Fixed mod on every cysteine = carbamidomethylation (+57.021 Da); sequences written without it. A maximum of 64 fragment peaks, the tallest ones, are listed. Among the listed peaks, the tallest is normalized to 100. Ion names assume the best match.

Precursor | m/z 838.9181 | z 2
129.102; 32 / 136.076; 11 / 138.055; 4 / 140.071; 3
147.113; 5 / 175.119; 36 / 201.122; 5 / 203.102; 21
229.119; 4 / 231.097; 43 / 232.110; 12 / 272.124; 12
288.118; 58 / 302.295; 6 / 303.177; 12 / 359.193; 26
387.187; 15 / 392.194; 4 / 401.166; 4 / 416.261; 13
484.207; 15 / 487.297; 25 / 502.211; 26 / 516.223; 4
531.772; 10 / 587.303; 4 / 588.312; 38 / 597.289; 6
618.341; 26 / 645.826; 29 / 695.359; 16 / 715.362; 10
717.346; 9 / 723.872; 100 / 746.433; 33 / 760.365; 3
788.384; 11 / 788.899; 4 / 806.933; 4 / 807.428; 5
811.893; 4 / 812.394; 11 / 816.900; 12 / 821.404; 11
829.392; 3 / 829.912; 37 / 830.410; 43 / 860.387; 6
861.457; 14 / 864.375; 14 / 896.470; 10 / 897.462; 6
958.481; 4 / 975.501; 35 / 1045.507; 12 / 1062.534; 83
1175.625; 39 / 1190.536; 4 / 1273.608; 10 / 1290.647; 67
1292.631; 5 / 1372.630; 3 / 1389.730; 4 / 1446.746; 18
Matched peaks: y13^2 = 723.872, y9 = 1062.534, y11 = 1290.647, b3 = 288.118, b2 = 231.097, p-17^2 = 830.410, y10 = 1175.625, y10^2 = 588.312, p-18^2 = 829.912, y1 = 175.119, y8 = 975.501, y6 = 746.433, y11^2 = 645.826, a4 = 359.193, b5 = 502.211, y5 = 618.341, y4 = 487.297, a2 = 203.102, y13 = 1446.746, y12^2 = 695.359, b5-18 = 484.207, b4 = 387.187, y7 = 861.457, y3 = 416.261, y2 = 303.177, y9-17 = 1045.507, int(GVD) = 272.124, y14^2 = 788.384, y13-17^2 = 715.362, y9^2 = 531.772, y11-17 = 1273.608, b6-18 = 597.289, int(LS) = 201.122, int(DL) = 229.119, int(EGVD) = 401.166, y12 = 1389.730, y8-17 = 958.481, b11 = 1190.536
Rank 1: TEGVDLSNDKMALQR
Estimated probability: 99%
Other contenders: none in contention
Modifications: none
Formula: C68H117N21O26S
Theoretical neutral mass: 1675.8199 Da
Precursor mass error: +1.0 ppm
Backbone bonds with an ion: 14 of 14

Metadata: The digestion used trypsin.